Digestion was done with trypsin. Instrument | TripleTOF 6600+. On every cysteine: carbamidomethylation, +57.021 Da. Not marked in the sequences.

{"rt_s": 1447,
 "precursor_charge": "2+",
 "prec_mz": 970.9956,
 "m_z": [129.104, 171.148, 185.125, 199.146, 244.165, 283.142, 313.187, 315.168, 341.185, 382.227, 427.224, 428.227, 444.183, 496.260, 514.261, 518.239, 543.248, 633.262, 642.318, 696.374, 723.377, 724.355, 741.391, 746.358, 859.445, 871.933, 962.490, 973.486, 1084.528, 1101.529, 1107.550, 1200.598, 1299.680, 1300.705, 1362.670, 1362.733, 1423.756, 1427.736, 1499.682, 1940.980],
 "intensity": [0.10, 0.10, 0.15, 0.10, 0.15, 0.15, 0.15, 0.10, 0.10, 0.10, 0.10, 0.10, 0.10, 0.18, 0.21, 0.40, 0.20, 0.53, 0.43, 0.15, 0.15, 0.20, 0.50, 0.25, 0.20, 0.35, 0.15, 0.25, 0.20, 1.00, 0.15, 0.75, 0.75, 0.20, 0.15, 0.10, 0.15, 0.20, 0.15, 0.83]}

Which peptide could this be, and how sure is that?
VVGGNSQVVQNLLDCNPK (99%)

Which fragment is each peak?
129.104 -> y1-H2O, 171.148 -> a2, 199.146 -> b2, 244.165 -> y2, 313.187 -> b4, 315.168 -> int(SQV), 341.185 -> y3-NH3, 427.224 -> b5, 496.260 -> b6-H2O, 514.261 -> b6, 518.239 -> y4, 633.262 -> y5, 642.318 -> b7, 723.377 -> b8-H2O, 724.355 -> b8-NH3, 741.391 -> b8, 746.358 -> y6, 859.445 -> y7, 871.933 -> y16++, 962.490 -> precursor-NH3++, 973.486 -> y8, 1084.528 -> y9-NH3, 1101.529 -> y9, 1200.598 -> y10, 1299.680 -> y11, 1423.756 -> b14, 1427.736 -> y12, 1940.980 -> precursor

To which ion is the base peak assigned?
m/z 1101.529 is labelled y9, which refers to the last 9 residues (QNLLDCNPK), charge 1+.

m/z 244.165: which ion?
Identity of m/z 244.165: y2 - the last 2 residues (PK), charge 1+.